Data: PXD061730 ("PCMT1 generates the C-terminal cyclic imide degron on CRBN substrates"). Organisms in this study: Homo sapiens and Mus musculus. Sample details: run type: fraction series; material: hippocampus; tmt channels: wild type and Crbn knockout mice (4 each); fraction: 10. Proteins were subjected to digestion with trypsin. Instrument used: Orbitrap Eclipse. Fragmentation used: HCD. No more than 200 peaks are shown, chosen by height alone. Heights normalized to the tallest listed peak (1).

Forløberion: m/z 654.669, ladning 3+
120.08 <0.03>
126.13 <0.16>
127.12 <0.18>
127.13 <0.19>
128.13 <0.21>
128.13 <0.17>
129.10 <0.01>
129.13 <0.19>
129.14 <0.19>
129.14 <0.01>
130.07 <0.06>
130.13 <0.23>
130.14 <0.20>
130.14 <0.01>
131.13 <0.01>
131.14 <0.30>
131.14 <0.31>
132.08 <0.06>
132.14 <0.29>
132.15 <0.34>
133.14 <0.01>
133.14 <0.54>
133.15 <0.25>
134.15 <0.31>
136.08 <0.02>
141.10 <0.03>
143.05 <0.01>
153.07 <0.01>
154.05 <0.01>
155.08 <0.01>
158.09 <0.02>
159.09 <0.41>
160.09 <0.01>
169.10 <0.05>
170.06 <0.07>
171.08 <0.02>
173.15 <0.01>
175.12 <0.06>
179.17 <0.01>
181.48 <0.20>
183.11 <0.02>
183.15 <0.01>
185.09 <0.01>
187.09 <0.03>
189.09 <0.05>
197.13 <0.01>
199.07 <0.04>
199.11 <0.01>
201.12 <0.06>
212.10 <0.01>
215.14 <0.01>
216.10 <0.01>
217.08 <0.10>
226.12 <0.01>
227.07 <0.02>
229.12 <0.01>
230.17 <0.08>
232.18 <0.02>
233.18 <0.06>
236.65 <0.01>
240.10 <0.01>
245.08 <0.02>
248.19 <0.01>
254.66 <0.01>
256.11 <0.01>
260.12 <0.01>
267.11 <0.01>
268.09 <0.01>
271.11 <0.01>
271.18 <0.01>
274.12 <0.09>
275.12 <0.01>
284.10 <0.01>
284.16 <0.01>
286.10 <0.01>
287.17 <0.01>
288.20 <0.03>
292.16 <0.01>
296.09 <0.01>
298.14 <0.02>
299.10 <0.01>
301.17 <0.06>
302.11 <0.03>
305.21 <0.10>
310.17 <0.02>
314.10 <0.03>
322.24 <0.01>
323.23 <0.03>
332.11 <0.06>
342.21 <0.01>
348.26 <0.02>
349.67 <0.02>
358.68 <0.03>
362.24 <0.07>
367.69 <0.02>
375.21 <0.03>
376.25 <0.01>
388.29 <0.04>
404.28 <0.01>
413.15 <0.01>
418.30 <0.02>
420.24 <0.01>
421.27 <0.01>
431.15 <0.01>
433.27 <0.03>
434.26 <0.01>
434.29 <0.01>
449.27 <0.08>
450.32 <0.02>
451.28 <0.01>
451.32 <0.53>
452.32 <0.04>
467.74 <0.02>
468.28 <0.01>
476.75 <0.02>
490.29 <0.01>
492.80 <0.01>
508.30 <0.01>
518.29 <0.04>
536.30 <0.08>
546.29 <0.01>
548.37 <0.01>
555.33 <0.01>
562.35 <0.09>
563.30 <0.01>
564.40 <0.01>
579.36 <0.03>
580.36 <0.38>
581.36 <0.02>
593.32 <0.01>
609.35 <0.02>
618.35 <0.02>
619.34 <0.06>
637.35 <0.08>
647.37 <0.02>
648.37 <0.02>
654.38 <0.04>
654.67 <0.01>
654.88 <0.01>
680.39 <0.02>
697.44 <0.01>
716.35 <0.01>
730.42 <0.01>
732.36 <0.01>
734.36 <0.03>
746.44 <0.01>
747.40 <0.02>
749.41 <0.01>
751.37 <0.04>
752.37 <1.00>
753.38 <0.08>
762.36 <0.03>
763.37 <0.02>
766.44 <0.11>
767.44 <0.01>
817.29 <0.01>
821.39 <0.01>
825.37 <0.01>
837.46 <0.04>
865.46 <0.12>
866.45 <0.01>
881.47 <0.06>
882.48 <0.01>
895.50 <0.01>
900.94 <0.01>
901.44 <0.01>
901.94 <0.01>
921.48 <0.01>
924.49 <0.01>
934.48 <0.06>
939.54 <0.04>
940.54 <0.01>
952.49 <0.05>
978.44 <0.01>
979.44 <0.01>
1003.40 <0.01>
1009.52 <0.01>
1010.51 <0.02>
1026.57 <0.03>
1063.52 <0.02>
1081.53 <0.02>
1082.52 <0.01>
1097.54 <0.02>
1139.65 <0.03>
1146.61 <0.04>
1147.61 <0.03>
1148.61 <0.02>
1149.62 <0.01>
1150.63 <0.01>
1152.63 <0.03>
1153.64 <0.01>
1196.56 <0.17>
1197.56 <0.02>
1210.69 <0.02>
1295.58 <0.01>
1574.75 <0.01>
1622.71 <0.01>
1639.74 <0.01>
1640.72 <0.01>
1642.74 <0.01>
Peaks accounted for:
451.32 → y1
580.36 → y2
766.44 → y3
881.47 → y4
1010.51 → y5
1097.54 → y6
362.24 → b1
449.27 → b2
536.30 → b3
637.35 → b4
752.37 → b5
865.46 → b6
952.49 → b7
1081.53 → b8
1196.56 → b9
434.29 → y1-NH3
562.35 → y2-H2O
375.21 → y3-NH3++
518.29 → b3-H2O
619.34 → b4-H2O
734.36 → b5-H2O
934.48 → b7-H2O
1063.52 → b8-H2O
421.27 → a2
508.30 → a3
609.35 → a4
837.46 → a6
924.49 → a7
171.08 → int ST-H2O
183.11 → int IS-H2O
189.09 → int ST
199.07 → int TD-H2O
201.12 → int IS
217.08 → int TD
227.07 → int ED-H2O
229.12 → int DI
245.08 → int ED
274.12 → int DW-CO
302.11 → int DW
314.10 → int SED-H2O
332.11 → int SED
413.15 → int EDW-H2O
431.15 → int EDW
159.09 → immonium W
305.21 → tag ion
126.13 → reporter ion
127.12 → reporter ion
127.13 → reporter ion
128.13 → reporter ion
128.13 → reporter ion
129.13 → reporter ion
129.14 → reporter ion
129.14 → reporter ion
130.13 → reporter ion
130.14 → reporter ion
130.14 → reporter ion
131.13 → reporter ion
131.14 → reporter ion
131.14 → reporter ion
132.14 → reporter ion
132.15 → reporter ion
133.14 → reporter ion
133.14 → reporter ion
133.15 → reporter ion
134.15 → reporter ion
160.09 → immonium W M+1
275.12 → int DW-CO M+1
452.32 → y1 M+1
581.36 → y2 M+1
753.38 → b5 M+1
767.44 → y3 M+1
866.45 → b6 M+1
882.48 → y4 M+1
1197.56 → b9 M+1
Shortlist: {"[TMTpro]-GSSTDISEDWEK[TMTpro]": 0.99}
Modified residues: a TMTpro tag on the N-terminus and a TMTpro tag on K12
Matched intensity: 77%
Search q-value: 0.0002
Order taken from the database: none